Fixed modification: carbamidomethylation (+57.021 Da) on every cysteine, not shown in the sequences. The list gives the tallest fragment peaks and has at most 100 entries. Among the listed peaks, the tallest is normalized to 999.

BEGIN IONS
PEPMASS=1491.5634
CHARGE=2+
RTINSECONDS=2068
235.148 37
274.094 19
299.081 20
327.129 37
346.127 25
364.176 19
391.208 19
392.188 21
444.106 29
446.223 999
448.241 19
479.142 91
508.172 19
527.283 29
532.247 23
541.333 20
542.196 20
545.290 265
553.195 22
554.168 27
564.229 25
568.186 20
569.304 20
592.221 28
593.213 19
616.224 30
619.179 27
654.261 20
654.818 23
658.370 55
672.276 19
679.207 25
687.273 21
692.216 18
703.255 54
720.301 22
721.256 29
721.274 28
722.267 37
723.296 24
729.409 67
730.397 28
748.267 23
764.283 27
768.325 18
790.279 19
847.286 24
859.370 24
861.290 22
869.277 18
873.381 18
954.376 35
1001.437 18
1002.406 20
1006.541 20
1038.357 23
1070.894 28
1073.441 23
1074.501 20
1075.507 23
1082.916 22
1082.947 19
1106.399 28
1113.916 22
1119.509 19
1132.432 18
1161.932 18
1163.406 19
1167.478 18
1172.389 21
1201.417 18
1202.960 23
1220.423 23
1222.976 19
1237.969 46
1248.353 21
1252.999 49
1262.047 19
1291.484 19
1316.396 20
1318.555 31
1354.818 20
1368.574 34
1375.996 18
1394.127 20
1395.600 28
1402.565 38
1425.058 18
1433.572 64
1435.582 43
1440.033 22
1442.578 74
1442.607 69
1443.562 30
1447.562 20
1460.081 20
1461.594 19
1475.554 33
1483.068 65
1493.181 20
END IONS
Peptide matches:
1. DTM[Oxidation]DLES[Phospho]SSSEEEKEDDDDALVPDSK - 0.25
2. DTM[Oxidation]DLESS[Phospho]SSEEEKEDDDDALVPDSK - 0.20
3. DTM[Oxidation]DLESSSS[Phospho]EEEKEDDDDALVPDSK - 0.20
4. DTM[Oxidation]DLESSS[Phospho]SEEEKEDDDDALVPDSK - 0.20
The fragments leave the site open.
Precursor neutral mass: 2981.112 Da
Ion assignments for the first candidate: y4 at 446.223; y5 at 545.290; y6 at 658.370; y7 at 729.409; y10 at 1074.501; y12 at 1318.555; b4 at 479.142; b5 at 592.221; b6 at 721.274; y5-H2O at 527.283; y25-H2O^2 at 1425.058; b6-H2O at 703.255; b7-H3PO4 at 790.279; a5 at 564.229; p-H3PO4^2 at 1442.578; p-NH3^2 at 1483.068; y10+i at 1075.507

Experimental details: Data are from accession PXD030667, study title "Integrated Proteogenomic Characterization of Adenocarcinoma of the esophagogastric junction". organism=Homo sapiens. Proteolytic enzyme: trypsin. Instrument | autoflex.